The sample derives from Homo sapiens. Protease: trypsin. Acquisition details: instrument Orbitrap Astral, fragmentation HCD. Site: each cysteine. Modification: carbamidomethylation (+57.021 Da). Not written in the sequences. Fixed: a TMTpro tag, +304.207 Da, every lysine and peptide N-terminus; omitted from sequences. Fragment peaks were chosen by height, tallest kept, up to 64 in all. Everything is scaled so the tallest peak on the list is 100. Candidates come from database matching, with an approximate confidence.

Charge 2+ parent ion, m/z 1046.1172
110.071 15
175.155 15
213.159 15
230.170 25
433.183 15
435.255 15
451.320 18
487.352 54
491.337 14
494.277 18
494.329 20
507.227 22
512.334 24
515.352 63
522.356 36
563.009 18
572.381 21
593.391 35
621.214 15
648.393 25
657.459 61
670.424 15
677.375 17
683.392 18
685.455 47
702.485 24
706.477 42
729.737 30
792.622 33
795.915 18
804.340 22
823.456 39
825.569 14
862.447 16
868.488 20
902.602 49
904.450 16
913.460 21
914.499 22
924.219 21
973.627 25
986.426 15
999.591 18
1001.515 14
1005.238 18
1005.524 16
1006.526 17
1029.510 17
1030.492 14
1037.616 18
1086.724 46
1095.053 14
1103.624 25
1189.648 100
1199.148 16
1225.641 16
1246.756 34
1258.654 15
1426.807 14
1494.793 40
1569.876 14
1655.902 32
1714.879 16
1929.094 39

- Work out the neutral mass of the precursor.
  Multiplying (m/z − 1.00728) by 2 gives a neutral mass of 2090.220 Da.

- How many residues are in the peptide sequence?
  Peptide length = 14 residues.

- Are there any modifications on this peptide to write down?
  No.

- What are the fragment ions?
  451.32 is y1; 487.35 is a2; 515.35 is b2; 522.36 is y2; 572.38 is b3; 593.39 is y3; 657.46 is a4; 685.46 is b4; 706.48 is y4; 902.60 is y6; 973.63 is y7; 1005.52 is b6; 1006.53 is b6 isotope; 1037.62 is precursor-NH3(2+); 1086.72 is y8; 1189.65 is b8; 1246.76 is y9; 1569.88 is b12

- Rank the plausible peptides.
  PIGLCCIAPVLAAK - 99%

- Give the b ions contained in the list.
  b2, b3, b4, b6, b8 and b12.

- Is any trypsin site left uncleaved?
  There are none.